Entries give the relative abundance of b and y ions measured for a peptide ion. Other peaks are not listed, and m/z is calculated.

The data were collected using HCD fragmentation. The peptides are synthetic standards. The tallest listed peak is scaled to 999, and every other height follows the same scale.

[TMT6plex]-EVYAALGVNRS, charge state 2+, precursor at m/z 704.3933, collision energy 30
Mz=262.151; height=60; ann=y2
Mz=359.213; height=999; ann=b1
Mz=376.194; height=80; ann=y3
Mz=458.281; height=649; ann=b2
Mz=475.262; height=40; ann=y4
Mz=532.284; height=220; ann=y5
Mz=621.345; height=340; ann=b3
Mz=645.368; height=170; ann=y6
Mz=651.872; height=879; ann=b10++
Mz=692.382; height=380; ann=b4
Mz=716.405; height=240; ann=y7
Mz=763.419; height=519; ann=b5
Mz=787.442; height=300; ann=y8
Mz=876.503; height=250; ann=b6
Mz=933.524; height=260; ann=b7
Mz=950.505; height=380; ann=y9
Mz=1032.593; height=120; ann=b8
Mz=1049.574; height=320; ann=y10

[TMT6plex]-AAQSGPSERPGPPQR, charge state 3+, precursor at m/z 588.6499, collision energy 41
Mz=175.119; height=609; ann=y1
Mz=249.145; height=70; ann=y4++
Mz=301.207; height=240; ann=b1
Mz=303.178; height=20; ann=y2
Mz=326.182; height=80; ann=y6++
Mz=372.244; height=290; ann=b2
Mz=400.230; height=70; ann=y3
Mz=404.233; height=150; ann=y7++
Mz=468.754; height=30; ann=y8++
Mz=497.283; height=180; ann=y4
Mz=500.303; height=360; ann=b3
Mz=554.305; height=180; ann=y5
Mz=557.296; height=230; ann=b9++
Mz=560.797; height=50; ann=y10++
Mz=587.335; height=230; ann=b4
Mz=589.307; height=380; ann=y11++
Mz=605.823; height=10; ann=b10++
Mz=632.823; height=80; ann=y12++
Mz=634.333; height=769; ann=b11++
Mz=644.357; height=480; ann=b5
Mz=651.357; height=999; ann=y6
Mz=682.860; height=60; ann=b12++
Mz=696.853; height=60; ann=y13++
Mz=731.386; height=40; ann=b13++
Mz=732.371; height=160; ann=y14++
Mz=795.415; height=170; ann=b14++
Mz=807.458; height=20; ann=y7
Mz=828.441; height=70; ann=b7
Mz=957.484; height=90; ann=b8

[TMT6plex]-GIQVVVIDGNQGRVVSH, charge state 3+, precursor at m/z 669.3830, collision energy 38
Mz=156.077; height=430; ann=y1
Mz=243.109; height=190; ann=y2
Mz=287.192; height=60; ann=b1
Mz=342.177; height=30; ann=y3
Mz=400.276; height=220; ann=b2
Mz=441.246; height=20; ann=y4
Mz=477.249; height=40; ann=y9++
Mz=528.334; height=919; ann=b3
Mz=534.763; height=20; ann=y10++
Mz=627.403; height=999; ann=b4
Mz=654.368; height=80; ann=y6
Mz=726.471; height=599; ann=b5
Mz=782.427; height=60; ann=y7
Mz=783.452; height=90; ann=b13++
Mz=825.540; height=210; ann=b6
Mz=832.986; height=40; ann=b14++
Mz=882.520; height=20; ann=b15++
Mz=896.470; height=40; ann=y8
Mz=926.036; height=20; ann=b16++
Mz=938.624; height=30; ann=b7
Mz=953.491; height=220; ann=y9
Mz=1053.651; height=50; ann=b8
Mz=1068.518; height=180; ann=y10
Mz=1181.602; height=120; ann=y11
Mz=1280.671; height=50; ann=y12
Mz=1379.739; height=10; ann=y13

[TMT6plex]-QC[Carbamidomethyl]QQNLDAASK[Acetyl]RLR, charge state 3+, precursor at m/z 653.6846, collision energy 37
Mz=175.119; height=200; ann=y1
Mz=288.203; height=50; ann=y2
Mz=351.224; height=50; ann=y5++
Mz=358.229; height=160; ann=b1
Mz=422.262; height=999; ann=y7++
Mz=479.775; height=50; ann=y8++
Mz=518.259; height=150; ann=b2
Mz=536.317; height=30; ann=y9++
Mz=593.339; height=30; ann=y10++
Mz=646.318; height=260; ann=b3
Mz=657.368; height=40; ann=y11++
Mz=721.397; height=50; ann=y12++
Mz=774.377; height=150; ann=b4
Mz=801.412; height=90; ann=y13++
Mz=836.425; height=80; ann=b12++
Mz=843.516; height=160; ann=y7
Mz=888.419; height=160; ann=b5
Mz=892.967; height=200; ann=b13++
Mz=958.543; height=40; ann=y8
Mz=1116.531; height=200; ann=b7